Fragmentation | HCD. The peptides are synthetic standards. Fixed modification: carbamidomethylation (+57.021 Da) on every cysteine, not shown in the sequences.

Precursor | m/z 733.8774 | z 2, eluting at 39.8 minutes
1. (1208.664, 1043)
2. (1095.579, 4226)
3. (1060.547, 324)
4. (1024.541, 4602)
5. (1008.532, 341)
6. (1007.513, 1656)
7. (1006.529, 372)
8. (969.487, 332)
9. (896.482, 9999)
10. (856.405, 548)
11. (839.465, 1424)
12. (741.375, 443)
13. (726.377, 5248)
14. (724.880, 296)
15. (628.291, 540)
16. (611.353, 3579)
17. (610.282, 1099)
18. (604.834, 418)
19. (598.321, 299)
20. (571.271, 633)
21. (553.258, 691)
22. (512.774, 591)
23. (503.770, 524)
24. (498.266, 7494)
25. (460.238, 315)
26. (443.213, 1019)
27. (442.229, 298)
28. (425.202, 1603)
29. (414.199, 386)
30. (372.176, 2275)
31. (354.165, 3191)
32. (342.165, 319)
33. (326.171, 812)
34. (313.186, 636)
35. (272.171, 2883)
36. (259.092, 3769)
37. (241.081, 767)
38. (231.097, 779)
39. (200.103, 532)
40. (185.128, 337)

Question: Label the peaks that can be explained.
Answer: {"272.17": "y(2) +PR", "498.27": "y(4) +PE", "611.35": "y(5) +I", "726.38": "y(6) +D", "839.47": "y(7) +I", "896.48": "y(8) +G", "1024.54": "y(9) +Q", "512.77": "y(9)²⁺", "1095.58": "y(10) +A", "1208.66": "y(11) +L", "604.83": "y(11)²⁺", "259.09": "b(2) +EE", "372.18": "b(3) +L", "443.21": "b(4) +A", "571.27": "b(5) +Q", "628.29": "b(6) +G", "741.38": "b(7) +I", "856.41": "b(8) +D", "969.49": "b(9) +I", "1006.53": "y(9)-H2O", "1007.51": "y(9)-NH3", "503.77": "y(9)-H2O²⁺", "241.08": "b(2)-H2O", "354.17": "b(3)-H2O", "425.20": "b(4)-H2O", "553.26": "b(5)-H2O", "610.28": "b(6)-H2O", "231.10": "a(2)", "185.13": "LA internal", "200.10": "AQ internal", "313.19": "LAQ internal", "326.17": "DIP internal", "414.20": "QGID internal", "442.23": "ELAQ internal"}

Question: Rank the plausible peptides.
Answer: EELAQGIDIPEPR
Chance of being right: 99%

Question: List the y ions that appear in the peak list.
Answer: y2, y4, y5, y6, y7, y8, y9, y10 and y11.

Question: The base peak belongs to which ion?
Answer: m/z 896.482 is identified as y(8), representing the last 8 residues (GIDIPEPR), charge 1+.